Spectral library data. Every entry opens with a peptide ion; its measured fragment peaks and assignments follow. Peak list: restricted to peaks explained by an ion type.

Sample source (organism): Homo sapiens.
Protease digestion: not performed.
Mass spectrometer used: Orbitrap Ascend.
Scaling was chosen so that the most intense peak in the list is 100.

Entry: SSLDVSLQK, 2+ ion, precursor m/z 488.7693
129.10 = 30.8 "y1-H2O"
130.09 = 7.5 "y1-NH3"
147.08 = 15.6 "a2"
147.11 = 9.5 "y1"
173.13 = 25.0 "internal SL-CO"
175.07 = 10.8 "b2"
201.12 = 6.6 "internal SL"
258.15 = 7.0 "y2-NH3"
270.15 = 9.9 "b3-H2O"
275.17 = 7.8 "y2"
388.26 = 4.5 "y3"
403.18 = 8.3 "b4"
475.29 = 21.1 "y4"
574.36 = 26.8 "y5"
689.38 = 100.0 "y6"
802.47 = 58.9 "y7"
Match probability: 0.99

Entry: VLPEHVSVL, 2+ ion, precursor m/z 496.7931
110.07 = 4.1 "Imm-H"
132.10 = 6.0 "y1"
185.17 = 52.9 "a2"
213.16 = 13.8 "b2"
231.17 = 3.6 "y2"
237.13 = 3.5 "internal HV"
364.16 = 13.7 "internal PEH"
463.23 = 22.3 "internal PEHV"
550.26 = 17.5 "internal PEHVS"
554.33 = 6.3 "y5"
649.33 = 25.6 "internal PEHVSV"
744.41 = 4.6 "b7-H2O"
762.42 = 12.9 "b7"
780.43 = 100.0 "y7"
843.47 = 2.8 "b8-H2O"
861.48 = 3.8 "b8"
893.51 = 2.1 "y8"
Match probability: 0.99

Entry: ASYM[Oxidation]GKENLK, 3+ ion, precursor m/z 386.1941
129.10 = 100.0 "y1-H2O"
130.09 = 45.8 "y1-NH3"
136.08 = 21.6 "Imm-Y"
147.11 = 35.0 "y1"
418.22 = 6.4 "y7^2+"
499.75 = 8.5 "y8^2+"
688.40 = 17.3 "y6"
771.44 = 11.8 "y7-CH4SO"
835.44 = 7.8 "y7"
934.50 = 15.5 "y8-CH4SO"
1021.53 = 25.3 "y9-CH4SO"
1085.53 = 26.5 "y9"
Match probability: 0.99

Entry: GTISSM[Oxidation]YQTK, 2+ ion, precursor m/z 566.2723
129.10 = 14.9 "y1-H2O"
131.08 = 5.8 "a2"
147.11 = 9.6 "y1"
254.15 = 11.0 "b3-H2O"
539.28 = 8.8 "y4"
557.27 = 11.7 "precursor-H2O^2+"
686.32 = 7.2 "y5"
773.35 = 35.0 "y6"
796.39 = 26.6 "y7-CH4SO"
860.38 = 100.0 "y7"
973.47 = 20.0 "y8"
Match probability: 0.99

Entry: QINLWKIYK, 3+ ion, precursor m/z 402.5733
129.10 = 100.0 "y1-H2O"
130.09 = 48.9 "y1-NH3"
147.11 = 31.1 "y1"
159.09 = 85.0 "Imm-W"
310.18 = 68.1 "y2"
338.18 = 60.8 "b3-H2O"
339.16 = 14.2 "b3-NH3"
423.26 = 49.7 "y3"
428.27 = 18.1 "internal LWK"
451.27 = 48.1 "b4-H2O"
551.36 = 54.6 "y4"
737.43 = 63.4 "y5"
947.54 = 62.2 "y7-NH3"
964.56 = 39.2 "y7"
Match probability: 0.99